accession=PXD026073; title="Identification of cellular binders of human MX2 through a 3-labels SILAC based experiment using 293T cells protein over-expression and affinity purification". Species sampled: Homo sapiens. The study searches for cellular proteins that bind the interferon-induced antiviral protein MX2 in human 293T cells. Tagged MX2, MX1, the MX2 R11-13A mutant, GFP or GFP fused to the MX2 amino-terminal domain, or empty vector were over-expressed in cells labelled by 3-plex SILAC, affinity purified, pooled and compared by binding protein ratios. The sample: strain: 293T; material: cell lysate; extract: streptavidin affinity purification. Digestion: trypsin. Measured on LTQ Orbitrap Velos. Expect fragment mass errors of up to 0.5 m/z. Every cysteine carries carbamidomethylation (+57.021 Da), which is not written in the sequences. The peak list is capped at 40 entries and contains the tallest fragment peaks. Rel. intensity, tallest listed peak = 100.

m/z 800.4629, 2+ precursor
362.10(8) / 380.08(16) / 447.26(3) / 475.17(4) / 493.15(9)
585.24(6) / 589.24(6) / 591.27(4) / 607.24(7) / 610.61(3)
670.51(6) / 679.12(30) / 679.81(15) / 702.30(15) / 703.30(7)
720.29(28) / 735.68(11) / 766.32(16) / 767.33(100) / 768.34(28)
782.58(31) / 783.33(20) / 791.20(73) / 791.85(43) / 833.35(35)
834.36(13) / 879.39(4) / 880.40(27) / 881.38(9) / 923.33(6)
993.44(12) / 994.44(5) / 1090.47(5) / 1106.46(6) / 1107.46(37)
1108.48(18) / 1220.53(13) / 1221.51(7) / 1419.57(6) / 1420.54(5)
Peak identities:
y6 767.33
y7 880.40
y8 993.44
y9 1107.46
y10 1220.53
y10^2 610.61
y11^2 679.12
y12^2 735.68
b3 380.08
b4 493.15
b5 607.24
b6 720.29
b7 833.35
b12 1419.57
y9-NH3 1090.47
b3-H2O 362.10
b4-H2O 475.17
b5-H2O 589.24
b6-H2O 702.30
prec-H2O^2 791.20
y6 iso1 768.34
b7 iso1 834.36
y7 iso1 881.38
y8 iso1 994.44
y9 iso1 1108.48
y10 iso1 1221.51
b12 iso1 1420.54
Best hit: ELHINLIPNK[Label:2H(4)]QDR[Label:13C(6)], very strong
Formula: C63[13C]6H112[2H]4N22O21 | Calculated mass: 1598.9138 Da | Precursor error: -1.6 ppm | Share of listed intensity explained: 76% | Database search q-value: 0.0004 | From protein: Heat shock protein HSP 90-alpha (HSP90AA1, P07900) | Species: Homo sapiens | Order not fixed by the main ion series: P8-D12